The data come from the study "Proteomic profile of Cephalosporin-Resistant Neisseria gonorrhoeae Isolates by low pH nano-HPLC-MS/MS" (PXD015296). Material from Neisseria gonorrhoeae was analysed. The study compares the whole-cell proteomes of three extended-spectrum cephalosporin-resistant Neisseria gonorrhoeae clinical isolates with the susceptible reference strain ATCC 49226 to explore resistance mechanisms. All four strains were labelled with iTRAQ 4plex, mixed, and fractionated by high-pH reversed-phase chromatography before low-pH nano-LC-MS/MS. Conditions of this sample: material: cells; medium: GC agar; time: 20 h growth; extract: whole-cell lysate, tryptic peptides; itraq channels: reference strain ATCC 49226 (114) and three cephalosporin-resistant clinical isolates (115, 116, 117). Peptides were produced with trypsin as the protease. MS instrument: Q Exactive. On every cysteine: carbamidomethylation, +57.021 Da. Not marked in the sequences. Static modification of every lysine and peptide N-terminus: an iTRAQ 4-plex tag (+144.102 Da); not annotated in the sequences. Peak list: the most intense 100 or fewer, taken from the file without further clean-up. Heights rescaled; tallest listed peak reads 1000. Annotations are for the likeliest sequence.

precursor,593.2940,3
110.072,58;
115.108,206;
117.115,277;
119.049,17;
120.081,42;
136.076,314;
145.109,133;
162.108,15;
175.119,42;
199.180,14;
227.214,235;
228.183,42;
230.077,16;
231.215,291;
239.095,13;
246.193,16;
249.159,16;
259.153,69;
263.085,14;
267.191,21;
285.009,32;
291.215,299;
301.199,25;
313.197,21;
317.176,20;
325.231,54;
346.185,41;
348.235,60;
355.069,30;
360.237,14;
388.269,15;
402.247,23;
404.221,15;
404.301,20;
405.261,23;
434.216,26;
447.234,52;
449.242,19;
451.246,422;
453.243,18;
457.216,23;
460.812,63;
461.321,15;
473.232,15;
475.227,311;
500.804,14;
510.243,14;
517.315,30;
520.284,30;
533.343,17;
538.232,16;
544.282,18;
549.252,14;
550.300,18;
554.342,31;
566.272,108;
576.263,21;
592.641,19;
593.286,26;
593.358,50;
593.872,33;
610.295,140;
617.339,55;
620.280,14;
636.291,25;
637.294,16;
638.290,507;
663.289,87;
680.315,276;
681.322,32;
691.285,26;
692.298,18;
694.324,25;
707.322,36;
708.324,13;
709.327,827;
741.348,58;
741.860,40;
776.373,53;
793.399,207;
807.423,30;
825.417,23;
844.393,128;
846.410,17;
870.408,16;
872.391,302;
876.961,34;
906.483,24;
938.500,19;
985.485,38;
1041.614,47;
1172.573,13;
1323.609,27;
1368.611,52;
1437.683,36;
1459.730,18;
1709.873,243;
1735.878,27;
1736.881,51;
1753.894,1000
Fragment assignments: 115.108 tag reporter, 117.115 tag reporter, 136.076 immonium Y, 145.109 whole tag, 230.077 internal-ND, 259.153 b1+, 291.215 y1+, 346.185 b2+, 434.216 y2-NH3+, 447.234 a3+, 451.246 y2+, 457.216 b3-H2O+, 475.227 b3+, 566.272 y3+, 610.295 a4+, 620.280 b4-H2O+, 638.290 b4+, 663.289 y4-NH3+, 680.315 y4+, 681.322 y4+ iso1, 692.298 b5-NH3+, 709.327 b5+, 776.373 y5-NH3+, 793.399 y5+, 844.393 a6+, 872.391 b6+, 906.483 y6+
Rank 1: NSEYAYILNDCK [confident, 99%]
Calculated mass: 1776.8596 Da
Share of listed intensity explained: 57%
Bonds covered: 11 of 11
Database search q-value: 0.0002
Stretches of unproven order: none